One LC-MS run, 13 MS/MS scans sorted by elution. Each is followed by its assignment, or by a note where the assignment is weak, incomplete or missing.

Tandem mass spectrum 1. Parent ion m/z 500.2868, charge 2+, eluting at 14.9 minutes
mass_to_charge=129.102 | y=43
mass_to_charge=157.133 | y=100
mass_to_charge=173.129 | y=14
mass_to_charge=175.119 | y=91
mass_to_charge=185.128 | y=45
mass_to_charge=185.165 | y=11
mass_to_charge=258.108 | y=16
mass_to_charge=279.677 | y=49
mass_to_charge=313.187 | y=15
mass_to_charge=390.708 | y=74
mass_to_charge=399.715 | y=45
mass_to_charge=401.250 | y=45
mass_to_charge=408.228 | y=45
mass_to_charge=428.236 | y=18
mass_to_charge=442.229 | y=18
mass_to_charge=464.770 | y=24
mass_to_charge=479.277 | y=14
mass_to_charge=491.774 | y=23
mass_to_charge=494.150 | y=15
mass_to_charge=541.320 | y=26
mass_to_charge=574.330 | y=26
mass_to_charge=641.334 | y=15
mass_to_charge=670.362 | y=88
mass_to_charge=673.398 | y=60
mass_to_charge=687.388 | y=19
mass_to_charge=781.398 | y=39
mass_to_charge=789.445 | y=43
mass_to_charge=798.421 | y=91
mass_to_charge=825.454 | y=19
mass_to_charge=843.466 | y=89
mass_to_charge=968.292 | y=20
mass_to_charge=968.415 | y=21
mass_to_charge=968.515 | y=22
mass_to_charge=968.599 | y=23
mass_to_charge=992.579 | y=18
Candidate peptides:
1. ALQEINRR, probability 90%
Formula: C41H74N16O13 | Bonds covered: 5 of 7 | Residues whose order the peaks leave open: I5-R7
Peak identities: 157.133 (a2); 175.119 (y1); 798.421 (y6-NH3); 670.362 (y5-NH3); 279.677 (y4++); 399.715 (y6-NH3++); 408.228 (y6++); 185.128 (b2); 541.320 (y4-NH3); 464.770 (y7++); 491.774 (precursor-NH3++); 687.388 (y5); 825.454 (b7); 442.229 (b4); 428.236 (y3-NH3); 258.108 (QE internal); 313.187 (b3)

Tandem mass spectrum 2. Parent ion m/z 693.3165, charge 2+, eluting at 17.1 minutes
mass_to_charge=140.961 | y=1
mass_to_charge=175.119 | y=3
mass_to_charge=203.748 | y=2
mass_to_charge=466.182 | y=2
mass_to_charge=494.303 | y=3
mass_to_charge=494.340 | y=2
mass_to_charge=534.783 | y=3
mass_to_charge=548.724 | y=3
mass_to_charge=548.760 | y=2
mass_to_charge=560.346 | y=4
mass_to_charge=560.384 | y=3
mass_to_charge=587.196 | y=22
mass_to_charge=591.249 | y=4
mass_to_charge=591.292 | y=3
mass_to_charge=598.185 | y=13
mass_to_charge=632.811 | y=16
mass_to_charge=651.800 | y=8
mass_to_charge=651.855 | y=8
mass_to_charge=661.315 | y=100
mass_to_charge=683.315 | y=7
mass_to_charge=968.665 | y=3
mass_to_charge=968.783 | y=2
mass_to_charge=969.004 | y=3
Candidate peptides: unidentified

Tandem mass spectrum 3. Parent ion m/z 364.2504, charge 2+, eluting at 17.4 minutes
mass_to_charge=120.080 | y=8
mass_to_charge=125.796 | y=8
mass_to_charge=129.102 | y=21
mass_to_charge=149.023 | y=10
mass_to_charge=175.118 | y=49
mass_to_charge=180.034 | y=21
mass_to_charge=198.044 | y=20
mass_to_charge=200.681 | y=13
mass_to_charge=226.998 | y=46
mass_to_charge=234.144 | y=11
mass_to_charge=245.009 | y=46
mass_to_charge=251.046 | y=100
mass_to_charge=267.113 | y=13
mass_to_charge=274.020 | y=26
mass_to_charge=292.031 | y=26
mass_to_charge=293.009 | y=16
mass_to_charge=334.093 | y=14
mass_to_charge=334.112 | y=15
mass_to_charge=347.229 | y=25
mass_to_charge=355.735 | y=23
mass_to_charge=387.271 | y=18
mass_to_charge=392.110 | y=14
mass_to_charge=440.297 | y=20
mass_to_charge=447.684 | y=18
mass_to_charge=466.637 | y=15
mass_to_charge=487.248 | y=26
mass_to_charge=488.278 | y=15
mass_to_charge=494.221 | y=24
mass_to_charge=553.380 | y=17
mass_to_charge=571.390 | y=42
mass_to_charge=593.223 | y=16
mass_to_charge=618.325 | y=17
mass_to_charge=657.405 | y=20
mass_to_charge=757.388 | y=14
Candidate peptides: unidentified

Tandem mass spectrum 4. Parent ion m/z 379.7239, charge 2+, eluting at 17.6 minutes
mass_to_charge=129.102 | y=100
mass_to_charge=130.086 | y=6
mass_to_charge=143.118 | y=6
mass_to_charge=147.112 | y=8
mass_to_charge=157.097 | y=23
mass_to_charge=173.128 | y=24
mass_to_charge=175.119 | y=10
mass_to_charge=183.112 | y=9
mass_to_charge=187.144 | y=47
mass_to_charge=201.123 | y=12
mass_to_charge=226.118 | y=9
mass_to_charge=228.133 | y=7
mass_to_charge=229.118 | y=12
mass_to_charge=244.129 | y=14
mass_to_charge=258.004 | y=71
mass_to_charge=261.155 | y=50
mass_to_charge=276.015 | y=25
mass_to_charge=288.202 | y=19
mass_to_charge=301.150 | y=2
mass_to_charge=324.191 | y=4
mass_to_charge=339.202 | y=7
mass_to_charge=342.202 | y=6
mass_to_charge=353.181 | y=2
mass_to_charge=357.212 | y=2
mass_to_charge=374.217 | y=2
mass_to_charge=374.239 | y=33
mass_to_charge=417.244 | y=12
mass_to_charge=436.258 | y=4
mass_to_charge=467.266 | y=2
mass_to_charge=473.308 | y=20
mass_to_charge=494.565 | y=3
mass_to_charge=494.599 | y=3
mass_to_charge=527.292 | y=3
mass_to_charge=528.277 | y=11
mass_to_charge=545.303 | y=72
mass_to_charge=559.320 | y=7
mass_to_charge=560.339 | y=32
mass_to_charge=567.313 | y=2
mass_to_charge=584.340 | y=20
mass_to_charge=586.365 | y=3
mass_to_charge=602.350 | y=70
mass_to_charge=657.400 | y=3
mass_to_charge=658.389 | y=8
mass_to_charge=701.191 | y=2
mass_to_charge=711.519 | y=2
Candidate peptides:
1. GVEVLNK, probability 90%
Formula: C33H59N9O11 | Bonds covered: 5 of 6 | Residues whose order the peaks leave open: G1-V2
Peak identities: 129.102 (a2); 602.350 (y5); 261.155 (y2); 374.239 (y3); 157.097 (b2); 473.308 (y4); 584.340 (y5-H2O); 244.129 (y2-NH3); 201.123 (VE-CO internal); 229.118 (VE internal); 147.112 (y1); 228.133 (LN internal); 342.202 (EVL internal); 130.086 (y1-NH3); 324.191 (EVL-H2O internal); 357.212 (y3-NH3)

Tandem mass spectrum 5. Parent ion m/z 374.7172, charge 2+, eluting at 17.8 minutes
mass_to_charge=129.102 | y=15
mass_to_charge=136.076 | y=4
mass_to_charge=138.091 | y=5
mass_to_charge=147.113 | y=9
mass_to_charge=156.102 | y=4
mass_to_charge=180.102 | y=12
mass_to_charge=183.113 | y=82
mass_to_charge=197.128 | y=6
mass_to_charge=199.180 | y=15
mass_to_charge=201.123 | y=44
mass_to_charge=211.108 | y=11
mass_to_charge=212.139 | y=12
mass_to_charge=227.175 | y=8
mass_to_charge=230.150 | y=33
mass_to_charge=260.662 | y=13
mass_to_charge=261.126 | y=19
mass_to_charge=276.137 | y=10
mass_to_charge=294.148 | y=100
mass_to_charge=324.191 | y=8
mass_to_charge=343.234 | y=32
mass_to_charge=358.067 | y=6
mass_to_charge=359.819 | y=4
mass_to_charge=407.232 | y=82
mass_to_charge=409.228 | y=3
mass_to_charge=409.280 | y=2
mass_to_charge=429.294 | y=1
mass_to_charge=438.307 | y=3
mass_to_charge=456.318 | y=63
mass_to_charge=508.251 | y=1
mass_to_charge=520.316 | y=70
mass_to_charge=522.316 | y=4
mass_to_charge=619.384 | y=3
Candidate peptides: unidentified

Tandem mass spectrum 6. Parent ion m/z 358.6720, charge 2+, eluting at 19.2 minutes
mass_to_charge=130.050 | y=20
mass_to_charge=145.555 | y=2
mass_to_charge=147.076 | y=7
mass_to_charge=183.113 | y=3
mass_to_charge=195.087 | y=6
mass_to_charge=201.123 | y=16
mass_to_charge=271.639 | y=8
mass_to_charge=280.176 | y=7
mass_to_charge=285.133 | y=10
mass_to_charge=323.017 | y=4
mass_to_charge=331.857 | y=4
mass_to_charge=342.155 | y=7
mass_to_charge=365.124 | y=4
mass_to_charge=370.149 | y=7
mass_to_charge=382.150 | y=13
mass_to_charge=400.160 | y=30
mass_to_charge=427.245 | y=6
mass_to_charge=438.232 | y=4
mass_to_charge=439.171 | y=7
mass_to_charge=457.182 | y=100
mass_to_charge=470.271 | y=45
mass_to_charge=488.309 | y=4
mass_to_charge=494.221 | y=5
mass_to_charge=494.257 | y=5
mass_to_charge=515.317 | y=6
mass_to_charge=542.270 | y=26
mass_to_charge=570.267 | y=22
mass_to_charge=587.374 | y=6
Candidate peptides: no peptide assigned

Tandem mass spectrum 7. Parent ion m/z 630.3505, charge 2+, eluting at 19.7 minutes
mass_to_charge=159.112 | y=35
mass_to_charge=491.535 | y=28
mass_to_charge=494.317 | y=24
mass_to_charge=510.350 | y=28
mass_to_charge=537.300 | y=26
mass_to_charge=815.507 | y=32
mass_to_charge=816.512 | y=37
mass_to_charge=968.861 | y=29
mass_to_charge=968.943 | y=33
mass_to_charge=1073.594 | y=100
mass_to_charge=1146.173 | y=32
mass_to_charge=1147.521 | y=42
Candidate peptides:
1. SVEESVNVLRK, probability 60%
Peak identities: 1073.594 (y9); 159.112 (a2); 815.507 (y7); 537.300 (y9++)

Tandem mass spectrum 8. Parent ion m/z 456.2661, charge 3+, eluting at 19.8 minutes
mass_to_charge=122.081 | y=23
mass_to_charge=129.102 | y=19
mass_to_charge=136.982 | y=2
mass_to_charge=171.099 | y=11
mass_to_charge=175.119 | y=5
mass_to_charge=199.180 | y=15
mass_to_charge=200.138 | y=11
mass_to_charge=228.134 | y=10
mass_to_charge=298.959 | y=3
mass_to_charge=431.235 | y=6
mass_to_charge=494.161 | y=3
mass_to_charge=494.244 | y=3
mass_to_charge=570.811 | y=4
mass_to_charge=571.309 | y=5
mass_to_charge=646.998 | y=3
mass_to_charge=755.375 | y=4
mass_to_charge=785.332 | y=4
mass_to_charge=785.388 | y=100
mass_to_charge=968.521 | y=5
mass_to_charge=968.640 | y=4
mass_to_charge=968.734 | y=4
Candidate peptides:
1. ILNLKPAADQQR, probability 70%
Peak identities: 785.388 (y7); 199.180 (a2); 200.138 (LN-CO internal); 228.134 (LN internal); 431.235 (y3); 571.309 (y10++ 13C); 175.119 (y1); 570.811 (y10++)

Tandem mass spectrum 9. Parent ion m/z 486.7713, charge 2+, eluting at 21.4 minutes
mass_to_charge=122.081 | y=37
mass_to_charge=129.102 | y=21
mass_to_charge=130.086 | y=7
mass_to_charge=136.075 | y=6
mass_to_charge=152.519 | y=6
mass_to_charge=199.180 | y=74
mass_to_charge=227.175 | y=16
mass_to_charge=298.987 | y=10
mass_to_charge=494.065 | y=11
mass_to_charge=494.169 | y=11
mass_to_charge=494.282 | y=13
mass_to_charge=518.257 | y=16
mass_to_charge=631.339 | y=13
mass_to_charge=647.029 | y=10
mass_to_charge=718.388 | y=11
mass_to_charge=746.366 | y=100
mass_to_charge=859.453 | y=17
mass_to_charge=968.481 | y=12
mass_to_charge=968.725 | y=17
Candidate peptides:
1. IIDLGDAQK, probability 90%
Formula: C42H73N11O15 | Bonds covered: 4 of 8 | Residues whose order the peaks leave open: G5-K9
Peak identities: 746.366 (y7); 199.180 (a2); 129.102 (y1-H2O); 859.453 (y8); 227.175 (b2); 518.257 (y5); 631.339 (y6); 130.086 (y1-NH3)

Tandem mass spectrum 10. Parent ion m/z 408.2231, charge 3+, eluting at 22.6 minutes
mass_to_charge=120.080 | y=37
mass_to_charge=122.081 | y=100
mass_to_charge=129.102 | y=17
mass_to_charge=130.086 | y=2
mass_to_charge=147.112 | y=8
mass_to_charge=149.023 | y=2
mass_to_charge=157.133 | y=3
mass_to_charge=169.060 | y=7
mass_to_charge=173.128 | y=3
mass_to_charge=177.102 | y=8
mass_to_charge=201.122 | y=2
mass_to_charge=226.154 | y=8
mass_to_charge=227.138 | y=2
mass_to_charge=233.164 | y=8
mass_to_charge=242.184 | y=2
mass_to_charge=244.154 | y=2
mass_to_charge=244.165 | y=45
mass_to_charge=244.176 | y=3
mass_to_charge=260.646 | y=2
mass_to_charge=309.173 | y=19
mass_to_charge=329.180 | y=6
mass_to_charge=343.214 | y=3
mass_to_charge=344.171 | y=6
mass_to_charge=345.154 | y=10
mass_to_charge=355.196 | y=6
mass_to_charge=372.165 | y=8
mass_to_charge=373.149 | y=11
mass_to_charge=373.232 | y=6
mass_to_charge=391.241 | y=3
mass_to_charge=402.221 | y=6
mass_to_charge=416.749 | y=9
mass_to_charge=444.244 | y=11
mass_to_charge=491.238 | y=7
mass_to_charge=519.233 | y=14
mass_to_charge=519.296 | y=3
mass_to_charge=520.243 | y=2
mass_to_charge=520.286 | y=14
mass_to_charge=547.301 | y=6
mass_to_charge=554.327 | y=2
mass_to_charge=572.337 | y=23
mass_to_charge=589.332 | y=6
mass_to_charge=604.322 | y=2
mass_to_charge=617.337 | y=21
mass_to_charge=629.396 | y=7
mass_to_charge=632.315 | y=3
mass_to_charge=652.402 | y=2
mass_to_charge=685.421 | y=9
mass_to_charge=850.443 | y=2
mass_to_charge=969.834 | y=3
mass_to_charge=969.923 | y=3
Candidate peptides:
1. QGGFFIKAEPK at M+1, probability 90%
Formula: C58H88N14O15 | Bonds covered: 7 of 10 | Residues whose order the peaks leave open: G2-F4, A8-E9
Peak identities: 244.165 (y2); 120.080 (immonium F); 572.337 (y5); 129.102 (y1-H2O); 519.233 (b5-H2O); 444.244 (y4); 373.149 (b4-NH3); 416.749 (y7++); 685.421 (y6); 372.165 (b4-H2O); 226.154 (y2-H2O); 147.112 (y1); 169.060 (b2-NH3); 329.180 (KAE internal); 355.196 (y3-H2O); 547.301 (y10++); 632.315 (b6-H2O); 343.214 (y6++); 554.327 (y5-H2O); 130.086 (y1-NH3); 242.184 (IK internal); 227.138 (y2-NH3)

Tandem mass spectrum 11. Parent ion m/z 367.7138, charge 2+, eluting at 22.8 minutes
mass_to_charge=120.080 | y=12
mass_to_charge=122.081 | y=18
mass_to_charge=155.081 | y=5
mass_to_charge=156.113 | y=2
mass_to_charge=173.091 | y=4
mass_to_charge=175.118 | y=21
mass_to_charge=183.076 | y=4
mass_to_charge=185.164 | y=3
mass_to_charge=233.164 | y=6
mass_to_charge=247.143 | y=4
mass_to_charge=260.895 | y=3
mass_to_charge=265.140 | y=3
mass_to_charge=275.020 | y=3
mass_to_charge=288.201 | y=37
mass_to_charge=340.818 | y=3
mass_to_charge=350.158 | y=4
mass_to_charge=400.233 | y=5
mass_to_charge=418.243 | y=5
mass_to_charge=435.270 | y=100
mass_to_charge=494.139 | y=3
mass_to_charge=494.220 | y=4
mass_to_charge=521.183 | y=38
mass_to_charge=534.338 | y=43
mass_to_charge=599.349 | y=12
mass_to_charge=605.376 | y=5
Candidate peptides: unknown

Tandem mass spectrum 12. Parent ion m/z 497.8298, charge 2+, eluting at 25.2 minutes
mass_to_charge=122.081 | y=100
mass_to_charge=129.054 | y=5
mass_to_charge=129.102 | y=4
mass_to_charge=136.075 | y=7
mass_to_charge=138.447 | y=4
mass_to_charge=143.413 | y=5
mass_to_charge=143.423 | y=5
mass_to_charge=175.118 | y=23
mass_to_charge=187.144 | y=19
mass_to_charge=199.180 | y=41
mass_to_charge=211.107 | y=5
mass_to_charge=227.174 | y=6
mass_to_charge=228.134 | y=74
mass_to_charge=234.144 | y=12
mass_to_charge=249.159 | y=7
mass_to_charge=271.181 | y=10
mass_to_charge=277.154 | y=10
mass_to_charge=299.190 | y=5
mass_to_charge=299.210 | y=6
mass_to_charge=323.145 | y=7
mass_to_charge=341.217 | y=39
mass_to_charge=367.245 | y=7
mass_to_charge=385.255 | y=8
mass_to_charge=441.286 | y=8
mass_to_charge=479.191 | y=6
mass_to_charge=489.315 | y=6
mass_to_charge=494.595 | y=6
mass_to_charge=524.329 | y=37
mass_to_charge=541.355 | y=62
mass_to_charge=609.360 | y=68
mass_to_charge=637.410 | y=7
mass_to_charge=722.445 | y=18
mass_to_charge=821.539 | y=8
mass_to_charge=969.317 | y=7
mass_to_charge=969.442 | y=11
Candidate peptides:
1. LNLIPIRR, probability 85%
Formula: C45H83N15O10 | Bonds covered: 5 of 7 | Residues whose order the peaks leave open: P5-R7
Peak identities: 228.134 (b2); 541.355 (y4); 199.180 (LI-CO internal); 341.217 (b3); 524.329 (y4-NH3); 175.118 (y1); 271.181 (y4++); 441.286 (y7++); 637.410 (y5-NH3); 367.245 (PIR internal); 489.315 (precursor-NH3++); 227.174 (LI internal); 211.107 (b2-NH3)

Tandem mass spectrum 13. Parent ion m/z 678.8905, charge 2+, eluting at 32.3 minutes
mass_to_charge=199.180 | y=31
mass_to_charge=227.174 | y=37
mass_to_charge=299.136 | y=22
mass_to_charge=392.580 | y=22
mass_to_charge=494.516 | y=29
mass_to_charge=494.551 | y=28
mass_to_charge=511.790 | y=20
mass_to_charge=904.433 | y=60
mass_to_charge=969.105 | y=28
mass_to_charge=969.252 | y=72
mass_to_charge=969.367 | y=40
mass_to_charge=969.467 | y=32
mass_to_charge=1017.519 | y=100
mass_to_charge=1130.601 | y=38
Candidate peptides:
1. LIILEEADALTR, probability 90%
Formula: C60H105N15O20 | Bonds covered: 3 of 11 | Residues whose order the peaks leave open: E5-R12
Peak identities: 1017.519 (y9); 904.433 (y8); 1130.601 (y10); 227.174 (b2); 199.180 (a2)

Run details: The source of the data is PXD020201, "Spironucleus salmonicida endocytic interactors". The origin of the sample is Spironucleus salmonicida. The study looks at the endocytic system of Giardia lamblia and related metamonads, including clathrin heavy chain (CHC) and light chain across lineages. For Spironucleus salmonicida, HA-tagged CHC interactors were identified by native (non-cross-linked) co-immunoprecipitation, with co-IPs from non-transgenic wild-type parasites as controls. Native anti-HA co-immunoprecipitation from wild-type and HA-CHC transgenic S. salmonicida trophozoites without cross-linking; SDS-PAGE, Instant blue staining, in-gel trypsin digestion; label-free LC-MS/MS on Orbitrap Fusion Lumos; Scaffold spectral-count filtering. Recorded for this sample: extract: native anti-HA co-immunoprecipitation eluate. Proteins were subjected to digestion with trypsin. The mass spectrometer was Orbitrap Fusion Lumos.